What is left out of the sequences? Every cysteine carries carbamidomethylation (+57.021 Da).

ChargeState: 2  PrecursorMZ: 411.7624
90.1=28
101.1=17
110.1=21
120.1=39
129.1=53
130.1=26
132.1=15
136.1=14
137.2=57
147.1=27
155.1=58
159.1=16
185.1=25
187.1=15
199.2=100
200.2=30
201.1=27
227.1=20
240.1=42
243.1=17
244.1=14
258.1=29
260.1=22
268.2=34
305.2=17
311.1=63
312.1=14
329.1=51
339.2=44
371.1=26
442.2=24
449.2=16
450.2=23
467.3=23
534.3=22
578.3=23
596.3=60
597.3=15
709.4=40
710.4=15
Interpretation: LLEQALK[Label:13C(6)15N(2)]
Confidence in the match: 0.99
Close rivals: n/a
PTMs: a heavy SILAC label on K7
Theoretical neutral mass: 821.5102 Da
Explained intensity: 42%
Stretches of unproven order: none
Labelled peaks:
90.1=28 (?)
101.1=17 (?)
110.1=21 (?)
120.1=39 (?)
129.1=53 (?)
130.1=26 (?)
132.1=15 (?)
136.1=14 (?)
137.2=57 (y1-H2O)
147.1=27 (?)
155.1=58 (y1)
159.1=16 (?)
185.1=25 (?)
187.1=15 (?)
199.2=100 (a2)
200.2=30 (?)
201.1=27 (?)
227.1=20 (b2)
240.1=42 (?)
243.1=17 (?)
244.1=14 (?)
258.1=29 (?)
260.1=22 (?)
268.2=34 (y2)
305.2=17 (?)
311.1=63 (?)
312.1=14 (?)
329.1=51 (?)
339.2=44 (y3)
371.1=26 (?)
442.2=24 (?)
449.2=16 (?)
450.2=23 (y4-NH3)
467.3=23 (y4)
534.3=22 (?)
578.3=23 (y5-H2O)
596.3=60 (y5)
597.3=15 (y5 isotope)
709.4=40 (y6)
710.4=15 (y6 isotope)

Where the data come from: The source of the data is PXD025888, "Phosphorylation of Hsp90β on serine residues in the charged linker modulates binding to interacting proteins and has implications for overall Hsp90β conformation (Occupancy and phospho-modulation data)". Sample species: Homo sapiens. Run on Orbitrap Fusion. Fragment masses are of low resolution, good to about 0.5 m/z.